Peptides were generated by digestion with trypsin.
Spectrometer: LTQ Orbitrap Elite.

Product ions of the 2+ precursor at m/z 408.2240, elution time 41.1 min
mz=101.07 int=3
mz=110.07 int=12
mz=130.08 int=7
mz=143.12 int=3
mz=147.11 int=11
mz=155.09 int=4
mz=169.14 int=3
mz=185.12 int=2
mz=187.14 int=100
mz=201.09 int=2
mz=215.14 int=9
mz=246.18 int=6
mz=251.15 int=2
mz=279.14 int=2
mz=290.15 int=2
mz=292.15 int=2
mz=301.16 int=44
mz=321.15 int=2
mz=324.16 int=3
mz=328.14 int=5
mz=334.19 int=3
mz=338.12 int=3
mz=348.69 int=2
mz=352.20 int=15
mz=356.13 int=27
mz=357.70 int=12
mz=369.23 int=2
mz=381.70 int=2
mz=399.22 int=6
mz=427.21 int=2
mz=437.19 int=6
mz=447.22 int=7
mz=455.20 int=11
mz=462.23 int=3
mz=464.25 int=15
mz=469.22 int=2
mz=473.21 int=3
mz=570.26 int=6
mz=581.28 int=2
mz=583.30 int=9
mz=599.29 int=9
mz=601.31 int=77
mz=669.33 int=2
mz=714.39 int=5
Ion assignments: y_1 +K = 147.11, y_4 +VMS = 464.25, y_5 +H = 601.31, y_5^2 = 301.16, y_6 +L = 714.39, y_6^2 = 357.70, b_2 +TL = 215.14, b_3 +H = 352.20, b_6 +VMS = 669.33, y_1-17 = 130.08, y_4-17 = 447.22, y_5-18 = 583.30, y_5-18^2 = 292.15, y_6-18^2 = 348.69, b_3-18 = 334.19, a_2 = 187.14, parent-18^2 = 399.22, internal LH = 251.15, internal HVMS = 455.20, Imm-H = 110.07
ID: TLHVMSK [toss-up]; TIHGIM[Oxidation]K [long shot]